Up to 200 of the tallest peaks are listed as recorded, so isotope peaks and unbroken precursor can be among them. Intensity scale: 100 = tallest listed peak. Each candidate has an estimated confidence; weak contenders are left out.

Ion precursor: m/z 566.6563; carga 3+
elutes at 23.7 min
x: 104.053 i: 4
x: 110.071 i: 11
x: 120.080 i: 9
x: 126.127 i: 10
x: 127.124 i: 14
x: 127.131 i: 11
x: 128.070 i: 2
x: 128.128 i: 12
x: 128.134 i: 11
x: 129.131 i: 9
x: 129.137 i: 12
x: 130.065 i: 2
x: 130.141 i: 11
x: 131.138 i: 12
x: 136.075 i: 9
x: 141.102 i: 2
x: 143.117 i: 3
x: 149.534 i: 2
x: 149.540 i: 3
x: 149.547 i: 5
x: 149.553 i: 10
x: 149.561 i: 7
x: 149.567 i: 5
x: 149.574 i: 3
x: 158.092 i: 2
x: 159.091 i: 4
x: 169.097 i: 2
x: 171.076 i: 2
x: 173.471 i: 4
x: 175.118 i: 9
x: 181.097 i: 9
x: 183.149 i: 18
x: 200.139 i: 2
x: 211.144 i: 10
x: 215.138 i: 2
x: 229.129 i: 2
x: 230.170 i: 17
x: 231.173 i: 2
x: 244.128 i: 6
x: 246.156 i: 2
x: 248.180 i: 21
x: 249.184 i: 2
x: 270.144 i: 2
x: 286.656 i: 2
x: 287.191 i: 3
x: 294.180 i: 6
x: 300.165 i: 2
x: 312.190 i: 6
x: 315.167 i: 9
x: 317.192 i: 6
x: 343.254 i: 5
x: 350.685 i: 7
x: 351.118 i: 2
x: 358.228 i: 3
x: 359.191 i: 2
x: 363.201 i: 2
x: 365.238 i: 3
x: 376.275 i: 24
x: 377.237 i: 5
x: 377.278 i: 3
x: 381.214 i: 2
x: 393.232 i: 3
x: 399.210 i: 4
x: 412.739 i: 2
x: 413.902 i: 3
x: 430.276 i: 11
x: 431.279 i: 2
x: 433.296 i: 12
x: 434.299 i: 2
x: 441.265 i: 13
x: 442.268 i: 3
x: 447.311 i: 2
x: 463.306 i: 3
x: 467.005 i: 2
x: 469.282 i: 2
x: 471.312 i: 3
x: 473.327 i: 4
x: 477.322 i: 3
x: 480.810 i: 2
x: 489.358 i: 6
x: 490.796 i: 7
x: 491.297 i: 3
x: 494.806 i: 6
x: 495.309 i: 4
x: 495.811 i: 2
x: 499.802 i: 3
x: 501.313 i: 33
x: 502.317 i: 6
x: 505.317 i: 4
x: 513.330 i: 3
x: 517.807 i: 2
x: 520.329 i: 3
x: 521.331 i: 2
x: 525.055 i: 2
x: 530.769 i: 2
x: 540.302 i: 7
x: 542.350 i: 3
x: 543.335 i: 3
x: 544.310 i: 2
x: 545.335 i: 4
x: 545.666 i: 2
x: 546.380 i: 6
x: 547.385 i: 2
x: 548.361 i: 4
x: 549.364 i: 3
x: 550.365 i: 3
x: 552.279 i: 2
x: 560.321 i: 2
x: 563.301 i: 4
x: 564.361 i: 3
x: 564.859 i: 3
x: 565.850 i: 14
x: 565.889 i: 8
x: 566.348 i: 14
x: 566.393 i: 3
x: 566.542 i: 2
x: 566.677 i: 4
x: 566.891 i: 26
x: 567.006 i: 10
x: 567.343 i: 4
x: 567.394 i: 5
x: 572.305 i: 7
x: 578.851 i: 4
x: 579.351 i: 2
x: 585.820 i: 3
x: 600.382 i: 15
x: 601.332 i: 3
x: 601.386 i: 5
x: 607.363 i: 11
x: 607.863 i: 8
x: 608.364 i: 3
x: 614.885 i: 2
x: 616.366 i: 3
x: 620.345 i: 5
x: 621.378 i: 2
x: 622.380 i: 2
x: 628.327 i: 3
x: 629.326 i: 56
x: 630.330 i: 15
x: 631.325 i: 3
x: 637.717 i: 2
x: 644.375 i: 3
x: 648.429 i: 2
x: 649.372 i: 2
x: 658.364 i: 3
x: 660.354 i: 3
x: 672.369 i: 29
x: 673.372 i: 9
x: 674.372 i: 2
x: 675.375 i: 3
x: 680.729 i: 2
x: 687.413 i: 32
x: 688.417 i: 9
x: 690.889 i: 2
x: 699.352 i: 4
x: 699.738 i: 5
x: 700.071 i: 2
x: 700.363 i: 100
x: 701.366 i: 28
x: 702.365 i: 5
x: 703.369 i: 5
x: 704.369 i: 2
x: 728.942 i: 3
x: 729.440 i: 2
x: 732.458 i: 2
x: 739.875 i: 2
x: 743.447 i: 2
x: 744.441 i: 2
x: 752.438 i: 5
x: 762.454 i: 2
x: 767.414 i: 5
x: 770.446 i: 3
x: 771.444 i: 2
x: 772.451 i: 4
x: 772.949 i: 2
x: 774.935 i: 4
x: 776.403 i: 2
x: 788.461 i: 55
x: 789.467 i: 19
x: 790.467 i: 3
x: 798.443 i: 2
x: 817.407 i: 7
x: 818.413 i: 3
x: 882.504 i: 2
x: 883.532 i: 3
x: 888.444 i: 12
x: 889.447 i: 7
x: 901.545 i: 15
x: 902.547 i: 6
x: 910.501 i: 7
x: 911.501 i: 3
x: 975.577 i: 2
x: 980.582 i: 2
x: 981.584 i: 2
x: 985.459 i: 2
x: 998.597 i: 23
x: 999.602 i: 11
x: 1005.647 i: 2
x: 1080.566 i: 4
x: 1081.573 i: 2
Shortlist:
* [+229.1629]-GPGMGAPLTSVAIAAR 0.99
Chemical formula: C71[13C]4H129N20[15N]O21S
Calculated mass: 1696.9497 Da
Matched intensity: 57%
Bond coverage: 14 of 15
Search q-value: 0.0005
Protein match: N(6)-L-threonylcarbamoyladenine synthase (CTHT_0067740, G0SGV8)
Residues: 98-113
Taxon: Chaetomium thermophilum
Stretches of unproven order: P2-G3
Labelled peaks: 104.053 (imm(M)); 126.127 (tag reporter); 127.124 (tag reporter); 127.131 (tag reporter); 128.128 (tag reporter); 128.134 (tag reporter); 129.131 (tag reporter); 129.137 (tag reporter); 130.141 (tag reporter); 131.138 (tag reporter); 141.102 (internal AP-CO); 158.092 (y1-NH3); 169.097 (internal AP); 175.118 (y1); 183.149 (internal PL-CO); 211.144 (internal PL); 215.138 (internal LT); 229.129 (y2-NH3); 230.170 (intact tag); 231.173 (intact tag iso1); 246.156 (y2); 287.191 (b1); 294.180 (internal PLT-H2O); 300.165 (y3-NH3); 312.190 (internal PLT); 317.192 (y3); 359.191 (internal TSVA); 430.276 (y4); 431.279 (y4 iso1); 441.265 (b3); 442.268 (b3 iso1); 490.796 (y10-H2O++); 491.297 (y10-H2O++ iso1); 499.802 (y10++); 501.313 (y5); 502.317 (y5 iso1); 544.310 (a4); 572.305 (b4); 600.382 (y6); 601.332 (a5); 601.386 (y6 iso1); 620.345 (y13-H2O++); 629.326 (b5); 630.330 (b5 iso1); 672.369 (a6); 673.372 (a6 iso1); 674.372 (a6 iso2); 687.413 (y7); 688.417 (y7 iso1); 700.363 (b6); 701.366 (b6 iso1); 702.365 (b6 iso2); 770.446 (y8-H2O); 771.444 (y8-H2O iso1); 788.461 (y8); 789.467 (y8 iso1); 790.467 (y8 iso2); 882.504 (a8); 883.532 (y9-H2O); 901.545 (y9); 902.547 (y9 iso1); 910.501 (b8); 911.501 (b8 iso1); 980.582 (y10-H2O); 981.584 (y10-H2O iso1); 998.597 (y10); 999.602 (y10 iso1); 1080.566 (b10-H2O); 1081.573 (b10-H2O iso1)

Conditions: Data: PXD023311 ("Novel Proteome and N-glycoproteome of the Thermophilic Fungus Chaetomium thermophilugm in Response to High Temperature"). Sampled organism(s): Thermochaetoides thermophila. Sample details: strain: CGMCC 3.17990; material: mycelium; medium: CCM medium; time: 3 days growth; temperature: 30, 50 and 55 °C mixed in one TMT set; fraction: 11. The proteins underwent trypsin digestion. The mass spectrometer used was Q Exactive Plus, with HCD as the fragmentation method.